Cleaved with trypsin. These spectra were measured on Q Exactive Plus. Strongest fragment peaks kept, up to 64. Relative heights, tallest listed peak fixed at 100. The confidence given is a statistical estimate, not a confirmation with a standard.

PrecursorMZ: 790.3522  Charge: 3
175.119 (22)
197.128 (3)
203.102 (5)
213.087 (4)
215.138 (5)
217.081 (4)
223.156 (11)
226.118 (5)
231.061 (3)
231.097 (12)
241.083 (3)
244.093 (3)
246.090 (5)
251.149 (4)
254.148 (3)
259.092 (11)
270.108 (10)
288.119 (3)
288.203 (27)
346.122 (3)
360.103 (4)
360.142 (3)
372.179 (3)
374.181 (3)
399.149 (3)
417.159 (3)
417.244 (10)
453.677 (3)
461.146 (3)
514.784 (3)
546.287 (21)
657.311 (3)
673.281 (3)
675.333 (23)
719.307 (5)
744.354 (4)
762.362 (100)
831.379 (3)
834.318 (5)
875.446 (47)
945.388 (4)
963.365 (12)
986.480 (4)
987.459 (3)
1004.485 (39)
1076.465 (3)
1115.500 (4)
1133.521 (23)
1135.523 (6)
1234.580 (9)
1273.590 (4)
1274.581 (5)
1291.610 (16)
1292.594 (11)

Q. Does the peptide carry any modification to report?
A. Yes, the following: oxidation on M1.

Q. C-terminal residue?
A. The residue is arginine (R).

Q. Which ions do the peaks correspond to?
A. 762.362 [y6+] | 875.446 [y7+] | 1004.485 [y8+] | 288.203 [y2+] | 1133.521 [y9+] | 675.333 [y5+] | 175.119 [y1+] | 546.287 [y4+] | 1291.610 [y11+] | 231.097 [int(TE)] | 259.092 [int(EE)] | 417.244 [y3+] | 270.108 [int(GTE-H2O)] | 1234.580 [y10+] | 1274.581 [y11-NH3+] | 203.102 [int(TE-CO)] | 360.103 [int(EDD)] | 986.480 [y8-H2O+] | 744.354 [y6-H2O+] | 213.087 [int(TE-H2O)] | 217.081 [int(SE)] | 1273.590 [y11-H2O+] | 987.459 [y8-NH3+] | 372.179 [int(EEL)] | 417.159 [int(GTEE)] | 241.083 [int(EE-H2O)] | 360.142 [int(TEE)] | 346.122 [int(SEE)] | 231.061 [int(DD)] | 288.119 [int(GTE)]

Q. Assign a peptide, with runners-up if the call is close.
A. M(+15.99)NKSEDDELGTEELSEEELR (90%)